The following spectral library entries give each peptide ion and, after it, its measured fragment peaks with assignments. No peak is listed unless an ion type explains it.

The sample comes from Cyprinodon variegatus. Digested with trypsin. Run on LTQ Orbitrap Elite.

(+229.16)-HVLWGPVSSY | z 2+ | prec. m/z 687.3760
110.071 9 imm H
136.076 12 imm Y
147.076 8 int SS-CO
155.082 21 int GP
159.092 22 imm W
169.133 27 int PV-CO
175.072 6 int SS
182.081 28 y1
197.128 8 int PV
230.170 65 intact tag
251.102 3 y2-H2O
254.150 3 int GPV
269.113 15 y2
284.161 6 int PVS
339.234 11 a1
367.229 84 b1
438.302 12 a2
466.297 81 b2
551.384 7 a3
579.381 66 b3
609.292 4 y6
737.465 9 a4
765.458 16 b4
822.480 100 b5
919.536 44 b6
Assignment confidence: near certain, 99%